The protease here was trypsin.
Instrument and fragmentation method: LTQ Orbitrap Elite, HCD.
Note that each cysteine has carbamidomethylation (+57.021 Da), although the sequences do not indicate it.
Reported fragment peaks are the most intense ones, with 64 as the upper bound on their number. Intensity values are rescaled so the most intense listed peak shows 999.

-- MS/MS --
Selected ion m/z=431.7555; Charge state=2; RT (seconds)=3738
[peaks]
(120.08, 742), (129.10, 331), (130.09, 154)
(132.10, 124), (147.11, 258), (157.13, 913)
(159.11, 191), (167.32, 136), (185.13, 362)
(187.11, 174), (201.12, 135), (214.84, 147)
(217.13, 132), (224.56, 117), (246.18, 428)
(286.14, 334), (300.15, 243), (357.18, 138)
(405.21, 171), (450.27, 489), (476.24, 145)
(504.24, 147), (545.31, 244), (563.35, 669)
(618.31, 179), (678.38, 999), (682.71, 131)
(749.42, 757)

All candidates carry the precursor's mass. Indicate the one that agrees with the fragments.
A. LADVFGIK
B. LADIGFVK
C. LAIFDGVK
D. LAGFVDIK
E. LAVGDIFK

LADIGFVK (B).

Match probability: 0.85
Also possible: LADLGFVK | 0.10
Fragment matches for the leading candidate: [(120.08, "imm F"), (129.10, "y1-H2O"), (130.09, "y1-NH3"), (147.11, "y1"), (157.13, "a2"), (185.13, "b2"), (217.13, "y4-NH3++"), (246.18, "y2"), (286.14, "int. DIG"), (300.15, "b3"), (357.18, "int. ADIG"), (450.27, "y4"), (563.35, "y5"), (678.38, "y6"), (749.42, "y7")]